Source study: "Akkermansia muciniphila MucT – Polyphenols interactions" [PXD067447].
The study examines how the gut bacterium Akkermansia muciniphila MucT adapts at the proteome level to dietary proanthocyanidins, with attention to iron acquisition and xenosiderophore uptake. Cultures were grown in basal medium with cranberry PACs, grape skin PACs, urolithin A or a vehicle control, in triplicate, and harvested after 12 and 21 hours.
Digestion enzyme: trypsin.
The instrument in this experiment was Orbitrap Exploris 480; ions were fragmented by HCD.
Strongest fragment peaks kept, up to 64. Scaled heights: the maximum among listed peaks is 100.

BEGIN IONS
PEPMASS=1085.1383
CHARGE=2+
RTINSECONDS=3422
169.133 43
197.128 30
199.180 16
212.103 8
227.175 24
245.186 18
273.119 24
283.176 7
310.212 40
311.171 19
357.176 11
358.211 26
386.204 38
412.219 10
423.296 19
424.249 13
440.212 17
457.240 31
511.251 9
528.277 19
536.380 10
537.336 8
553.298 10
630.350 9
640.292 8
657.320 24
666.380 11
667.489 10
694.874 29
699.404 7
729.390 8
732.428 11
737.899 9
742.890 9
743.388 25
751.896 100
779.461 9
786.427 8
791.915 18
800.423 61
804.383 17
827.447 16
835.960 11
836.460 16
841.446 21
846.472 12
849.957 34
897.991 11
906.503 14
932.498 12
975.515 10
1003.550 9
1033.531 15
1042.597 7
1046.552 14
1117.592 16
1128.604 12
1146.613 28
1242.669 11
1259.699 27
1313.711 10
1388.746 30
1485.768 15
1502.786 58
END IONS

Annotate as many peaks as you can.
245.186 -> y2; 273.119 -> b3; 386.204 -> b4; 457.240 -> b5; 528.277 -> b6; 657.320 -> b7; 804.383 -> b8; 1033.531 -> b10; 1146.613 -> b11; 1259.699 -> b12; 630.350 -> b12(2+); 1388.746 -> b13; 694.874 -> b13(2+); 1502.786 -> b14; 751.896 -> b14(2+); 800.423 -> b15(2+); 849.957 -> b16(2+); 906.503 -> b17(2+); 227.175 -> y2-H2O; 440.212 -> b5-NH3; 511.251 -> b6-NH3; 640.292 -> b7-NH3; 1128.604 -> b11-H2O; 1242.669 -> b12-NH3; 1485.768 -> b14-NH3; 742.890 -> b14-H2O(2+); 743.388 -> b14-NH3(2+); 791.915 -> b15-NH3(2+); 841.446 -> b16-NH3(2+); 897.991 -> b17-NH3(2+); 358.211 -> a4; 169.133 -> int. PV-CO; 197.128 -> int. PV; 212.103 -> int. NP; 310.212 -> int. PVL; 311.171 -> int. NPV; 357.176 -> int. LEN; 423.296 -> int. PVLL; 536.380 -> int. PVLLL

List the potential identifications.
ASNIAAEFKTLLENPVLLLL 90%